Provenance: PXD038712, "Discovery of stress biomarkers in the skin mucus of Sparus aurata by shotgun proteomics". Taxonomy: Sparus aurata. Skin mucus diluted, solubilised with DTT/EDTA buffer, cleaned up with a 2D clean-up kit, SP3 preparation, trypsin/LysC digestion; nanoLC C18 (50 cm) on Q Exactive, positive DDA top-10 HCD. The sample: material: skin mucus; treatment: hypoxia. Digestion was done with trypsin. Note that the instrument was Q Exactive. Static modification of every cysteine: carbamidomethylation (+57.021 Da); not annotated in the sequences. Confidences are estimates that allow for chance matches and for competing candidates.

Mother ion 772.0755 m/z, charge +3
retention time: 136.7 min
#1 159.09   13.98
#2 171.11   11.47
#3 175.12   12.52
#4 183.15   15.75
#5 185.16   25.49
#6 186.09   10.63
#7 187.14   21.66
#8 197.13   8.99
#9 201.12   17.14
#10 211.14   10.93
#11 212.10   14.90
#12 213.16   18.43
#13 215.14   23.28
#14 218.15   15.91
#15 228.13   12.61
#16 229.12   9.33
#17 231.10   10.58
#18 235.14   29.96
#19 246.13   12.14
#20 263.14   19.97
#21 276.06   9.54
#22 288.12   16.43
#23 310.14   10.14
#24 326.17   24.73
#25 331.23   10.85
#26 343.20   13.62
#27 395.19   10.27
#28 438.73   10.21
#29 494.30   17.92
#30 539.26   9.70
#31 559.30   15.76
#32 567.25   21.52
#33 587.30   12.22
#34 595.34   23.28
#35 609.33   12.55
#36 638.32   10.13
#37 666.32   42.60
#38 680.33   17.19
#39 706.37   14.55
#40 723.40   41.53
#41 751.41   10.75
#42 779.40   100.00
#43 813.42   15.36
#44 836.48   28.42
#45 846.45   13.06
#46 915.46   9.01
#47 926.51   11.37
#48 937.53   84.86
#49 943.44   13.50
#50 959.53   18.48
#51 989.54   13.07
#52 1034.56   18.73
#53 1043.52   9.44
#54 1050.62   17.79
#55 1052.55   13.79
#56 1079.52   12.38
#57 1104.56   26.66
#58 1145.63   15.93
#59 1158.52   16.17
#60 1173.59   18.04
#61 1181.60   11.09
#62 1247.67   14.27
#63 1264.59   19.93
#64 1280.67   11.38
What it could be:
  VGADSHVLPLDCITIQTYLAK (0.99)
Modifications: only the fixed ones
Elemental formula: C103H168N26O32S
Theoretical neutral mass: 2313.2039 Da
Error: +0.3 ppm
Intensity explained: 63%
Backbone bonds with an ion: 15 of 20
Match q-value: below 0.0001
Species: Sparus aurata
Observed mass: 2313.205 Da
Order taken from the database: V1-A3, D4-H6, A20-K21
Interpreted peaks:
  218.15 y2
  331.23 y3
  494.30 y4
  595.34 y5
  723.40 y6
  836.48 y7
  937.53 y8
  1050.62 y9
  228.13 b3
  567.25 b6
  666.32 b7
  779.40 b8
  438.73 b9++
  989.54 b10
  1104.56 b11
  1264.59 b12
  201.12 y2-NH3
  706.37 y6-NH3
  680.33 b13-H2O++
  539.26 a6
  638.32 a7
  751.41 a8
  183.15 internal LP-CO
  185.16 internal VL-CO
  187.14 internal IT-CO
  197.13 internal IT-H2O
  211.14 internal LP
  213.16 internal VL
  215.14 internal IT
  229.12 internal LD
  276.06 internal DC
  326.17 internal PLD
  343.20 internal TIQ